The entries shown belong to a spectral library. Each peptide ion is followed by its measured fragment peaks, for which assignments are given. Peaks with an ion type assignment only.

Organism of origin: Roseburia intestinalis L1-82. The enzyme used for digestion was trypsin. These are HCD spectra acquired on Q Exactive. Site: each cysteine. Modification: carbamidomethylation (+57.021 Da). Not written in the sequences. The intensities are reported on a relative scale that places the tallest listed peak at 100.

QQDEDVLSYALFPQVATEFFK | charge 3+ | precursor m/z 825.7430
198.123 9 internal PQ-CO
226.118 61 internal PQ
235.108 8 internal YA
240.097 9 b_2-NH3
245.076 9 internal DE
251.103 10 internal SY
294.181 16 y_2
322.139 12 internal SYA
325.187 30 internal PQV
355.124 12 b_3-NH3
360.103 12 internal DED
396.224 16 internal PQVA
441.249 16 y_3
449.201 29 internal ATEF
533.782 22 y_9++
570.292 12 y_4
598.210 14 b_5-H2O
599.193 18 b_5-NH3
616.222 10 b_5
626.314 9 internal PQVATE
671.339 18 y_5
697.277 9 b_6-H2O
698.263 15 b_6-NH3
715.288 28 b_6
742.376 26 y_6
828.372 9 b_7
841.445 23 y_7
897.395 47 b_8-H2O
915.406 17 b_8
969.506 9 y_8
1066.557 100 y_9
1149.508 10 b_10
1213.625 30 y_10
1326.709 10 y_11
Confidence in the match: 99%